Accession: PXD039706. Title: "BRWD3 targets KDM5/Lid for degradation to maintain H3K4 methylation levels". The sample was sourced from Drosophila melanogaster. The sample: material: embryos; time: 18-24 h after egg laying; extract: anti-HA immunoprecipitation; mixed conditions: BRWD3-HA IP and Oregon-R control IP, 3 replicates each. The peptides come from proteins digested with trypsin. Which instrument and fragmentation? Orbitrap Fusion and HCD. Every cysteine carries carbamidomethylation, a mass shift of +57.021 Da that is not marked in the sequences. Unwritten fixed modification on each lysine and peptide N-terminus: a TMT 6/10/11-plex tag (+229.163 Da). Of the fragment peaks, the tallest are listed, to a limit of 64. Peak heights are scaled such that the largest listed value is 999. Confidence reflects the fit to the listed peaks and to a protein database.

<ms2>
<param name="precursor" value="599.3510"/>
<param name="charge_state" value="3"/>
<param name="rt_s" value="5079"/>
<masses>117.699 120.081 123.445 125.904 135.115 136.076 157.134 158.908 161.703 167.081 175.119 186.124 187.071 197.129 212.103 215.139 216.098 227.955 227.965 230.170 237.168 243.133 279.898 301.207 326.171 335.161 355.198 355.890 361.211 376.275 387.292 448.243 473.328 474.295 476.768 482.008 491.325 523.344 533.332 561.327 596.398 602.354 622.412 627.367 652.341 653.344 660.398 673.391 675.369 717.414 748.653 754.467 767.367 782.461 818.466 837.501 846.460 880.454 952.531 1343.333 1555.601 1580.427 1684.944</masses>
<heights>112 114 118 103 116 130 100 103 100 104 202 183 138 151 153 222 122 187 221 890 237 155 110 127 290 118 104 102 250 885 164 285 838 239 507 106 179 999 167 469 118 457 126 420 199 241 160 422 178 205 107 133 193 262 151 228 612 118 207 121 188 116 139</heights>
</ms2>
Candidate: AM[+15.9949]IVGEITNVFK
Probability correct: 99%
Also possible: none
Modifications: oxidation on M2 | Monoisotopic mass: 1795.0319 Da | Observed mass: 1795.031 Da
Peak identities:
imm. F 120.081
whole tag 230.170
b1 301.207
y1 376.275
b2 448.243
y2 523.344
a3 533.332
b3 561.327
b4-CH4SO 596.398
y3 622.412
b4 660.398
b5 717.414
b6-CH4SO 782.461
a6 818.466
y5 837.501
b6 846.460